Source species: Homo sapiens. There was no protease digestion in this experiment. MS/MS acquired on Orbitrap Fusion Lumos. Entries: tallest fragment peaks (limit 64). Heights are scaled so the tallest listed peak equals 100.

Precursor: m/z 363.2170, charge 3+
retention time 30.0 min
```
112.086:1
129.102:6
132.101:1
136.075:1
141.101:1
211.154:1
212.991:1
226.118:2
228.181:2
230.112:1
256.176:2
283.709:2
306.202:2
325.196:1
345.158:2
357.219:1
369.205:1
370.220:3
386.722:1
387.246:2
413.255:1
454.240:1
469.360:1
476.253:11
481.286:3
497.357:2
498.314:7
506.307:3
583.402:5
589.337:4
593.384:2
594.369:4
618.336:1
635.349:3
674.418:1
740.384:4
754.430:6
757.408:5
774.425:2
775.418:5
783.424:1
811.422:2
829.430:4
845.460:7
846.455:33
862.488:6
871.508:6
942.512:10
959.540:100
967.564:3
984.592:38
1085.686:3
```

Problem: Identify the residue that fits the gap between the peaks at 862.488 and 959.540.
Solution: The two peaks differ by 97.052; this matches proline (P), residue mass 97.053.

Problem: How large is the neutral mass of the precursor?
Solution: 1086.629 Da, found by subtracting 1.00728 from the m/z and multiplying the difference by 3.

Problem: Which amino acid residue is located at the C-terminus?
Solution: Leucine or isoleucine, written L/I.

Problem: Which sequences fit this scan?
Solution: KPAREFRAL - 99%

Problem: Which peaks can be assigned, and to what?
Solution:
y1 132.10
y4 506.31
y5 635.35
y7 862.49
y8 959.54
y6-NH3 774.43
y7-NH3 845.46
y8-NH3 942.51
PAR internal 325.20
PARE internal 454.24
PAREFR internal 757.41
imm R-NH3 112.09

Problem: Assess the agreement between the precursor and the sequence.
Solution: m/z calculated: 363.2172. Resulting error: -0.6 ppm.

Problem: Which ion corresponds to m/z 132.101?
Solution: The peak at m/z 132.101 is the ion y1, which here means the last residue (L), charge 1+.

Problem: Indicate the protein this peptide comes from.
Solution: Conserved oligomeric Golgi complex subunit 1 (COG1, Q8WTW3), residues 641 to 649.

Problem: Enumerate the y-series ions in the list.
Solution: y1, y4, y5, y7 and y8.